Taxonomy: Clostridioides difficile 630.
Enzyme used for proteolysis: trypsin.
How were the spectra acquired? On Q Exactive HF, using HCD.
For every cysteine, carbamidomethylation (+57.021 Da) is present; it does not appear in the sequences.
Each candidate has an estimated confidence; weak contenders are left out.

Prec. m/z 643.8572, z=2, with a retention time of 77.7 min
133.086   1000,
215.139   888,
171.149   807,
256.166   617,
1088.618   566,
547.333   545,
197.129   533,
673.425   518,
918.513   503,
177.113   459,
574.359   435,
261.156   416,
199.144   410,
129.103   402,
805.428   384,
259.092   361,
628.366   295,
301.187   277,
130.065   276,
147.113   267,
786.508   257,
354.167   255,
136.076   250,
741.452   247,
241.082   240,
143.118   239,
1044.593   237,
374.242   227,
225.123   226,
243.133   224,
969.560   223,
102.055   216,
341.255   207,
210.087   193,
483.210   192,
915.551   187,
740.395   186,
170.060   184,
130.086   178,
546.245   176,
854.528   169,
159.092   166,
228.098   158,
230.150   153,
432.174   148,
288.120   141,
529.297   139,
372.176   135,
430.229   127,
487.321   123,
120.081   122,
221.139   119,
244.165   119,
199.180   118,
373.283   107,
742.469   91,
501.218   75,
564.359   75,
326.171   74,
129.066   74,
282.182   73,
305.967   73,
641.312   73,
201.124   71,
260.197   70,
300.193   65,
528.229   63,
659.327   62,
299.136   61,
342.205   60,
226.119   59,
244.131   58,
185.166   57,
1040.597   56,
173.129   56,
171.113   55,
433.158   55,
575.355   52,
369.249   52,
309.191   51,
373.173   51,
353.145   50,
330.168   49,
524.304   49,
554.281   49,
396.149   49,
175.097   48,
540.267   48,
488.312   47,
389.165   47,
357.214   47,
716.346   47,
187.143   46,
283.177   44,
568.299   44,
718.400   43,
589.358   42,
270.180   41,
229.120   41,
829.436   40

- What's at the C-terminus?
  K, lysine.

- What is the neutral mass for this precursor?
  The calculation (m/z − 1.00728) × 2 returns 1285.700 Da.

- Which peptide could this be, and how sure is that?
  * EIEEIVSIINK: 90%

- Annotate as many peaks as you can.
  a(1): 102.055
y(1)-H2O: 129.103
y(1)-NH3: 130.086
y(1): 147.113
a(2): 215.139
b(2)-H2O: 225.123
b(2): 243.133
y(2)-NH3: 244.131
y(2): 261.156
internal IVS-H2O: 282.182
internal IVS: 300.193
b(3)-H2O: 354.167
y(3)-NH3: 357.214
b(3): 372.176
y(3): 374.242
b(4)-H2O: 483.210
y(4): 487.321
b(4): 501.218
y(5): 574.359
y(6): 673.425
y(7): 786.508
y(8): 915.551
y(9): 1044.593

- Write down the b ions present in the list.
  b2, b3 and b4.